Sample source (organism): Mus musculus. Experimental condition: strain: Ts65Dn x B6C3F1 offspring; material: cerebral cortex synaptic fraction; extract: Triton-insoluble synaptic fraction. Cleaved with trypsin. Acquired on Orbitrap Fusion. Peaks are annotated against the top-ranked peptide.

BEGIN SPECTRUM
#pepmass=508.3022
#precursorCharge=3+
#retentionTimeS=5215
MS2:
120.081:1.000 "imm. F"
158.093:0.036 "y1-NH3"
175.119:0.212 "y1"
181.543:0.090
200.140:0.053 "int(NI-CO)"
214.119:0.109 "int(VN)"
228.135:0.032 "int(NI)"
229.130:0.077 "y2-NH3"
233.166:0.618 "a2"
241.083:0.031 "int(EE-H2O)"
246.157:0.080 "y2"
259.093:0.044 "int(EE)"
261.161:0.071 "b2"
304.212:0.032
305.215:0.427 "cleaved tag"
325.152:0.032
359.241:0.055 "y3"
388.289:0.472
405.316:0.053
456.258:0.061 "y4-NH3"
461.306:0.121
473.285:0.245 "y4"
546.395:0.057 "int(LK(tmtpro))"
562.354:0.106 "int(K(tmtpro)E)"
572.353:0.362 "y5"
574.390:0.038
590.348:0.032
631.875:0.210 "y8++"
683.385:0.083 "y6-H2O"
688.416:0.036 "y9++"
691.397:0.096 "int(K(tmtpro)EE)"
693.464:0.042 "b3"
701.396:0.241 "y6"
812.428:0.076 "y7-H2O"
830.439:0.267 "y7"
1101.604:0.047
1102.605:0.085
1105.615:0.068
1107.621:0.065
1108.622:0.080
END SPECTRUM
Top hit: FLK(tmtpro)EEVNIAR
Posterior probability: 0.99
Close rivals: n/a
Elemental formula: C63[13C]7H116N16[15N]2O19; Matched intensity: 80%; Bonds covered: 9 of 9; Protein match: Neuronal-specific septin-3 (Septin3, Q9Z1S5); Location: 153-162; Protein's organism: Mus musculus; Order taken from the database: none